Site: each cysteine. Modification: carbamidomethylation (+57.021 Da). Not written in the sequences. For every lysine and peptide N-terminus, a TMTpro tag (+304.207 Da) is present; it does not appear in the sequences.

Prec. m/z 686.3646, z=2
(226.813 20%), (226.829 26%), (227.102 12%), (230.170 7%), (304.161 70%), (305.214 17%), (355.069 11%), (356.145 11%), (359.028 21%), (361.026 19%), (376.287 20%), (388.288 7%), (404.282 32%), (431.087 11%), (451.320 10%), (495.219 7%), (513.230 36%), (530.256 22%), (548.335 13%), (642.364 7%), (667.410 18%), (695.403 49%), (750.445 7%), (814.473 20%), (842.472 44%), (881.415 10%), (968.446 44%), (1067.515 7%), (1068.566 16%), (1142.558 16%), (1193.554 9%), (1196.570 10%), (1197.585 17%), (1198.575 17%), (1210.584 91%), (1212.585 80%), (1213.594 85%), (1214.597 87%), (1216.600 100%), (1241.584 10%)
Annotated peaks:
mz,ion
304.161,y2 +ER
530.256,y4 +PE
881.415,y7 +GFF
968.446,y8 +S
404.282,b1 +V
548.335,b3 +SG
695.403,b4 +F
842.472,b5 +F
1068.566,b7 +PE
513.230,y4-NH3
376.287,a1
667.410,a4
814.473,a5
356.145,internal PEE
305.214,intact tag
Plausible peptides: {"VSGFFPEER": "very strong, 99%"}
Elemental formula: C57[13C]7H95N13[15N]2O18
Theoretical neutral mass: 1370.7155 Da
Error: -0.6 ppm
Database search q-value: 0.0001
Protein match: Exodeoxyribonuclease III (Bd3524, Q6MHL6)
Position in protein: 197-205
Organism: Bdellovibrio bacteriovorus
Neutral mass: 1370.715 Da
Order not fixed by the main ion series: P6-E7, E8-R9

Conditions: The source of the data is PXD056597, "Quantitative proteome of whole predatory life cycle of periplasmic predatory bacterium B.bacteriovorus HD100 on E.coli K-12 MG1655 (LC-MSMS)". The analysed material came from Bdellovibrio bacteriovorus HD100. Recorded for this sample: strain: HD100 and K-12 MG1655; material: cell pellet; genotype: wild type; medium: Ca/HEPES buffer. Enzyme: trypsin. For these measurements the instrument was Orbitrap Fusion Lumos.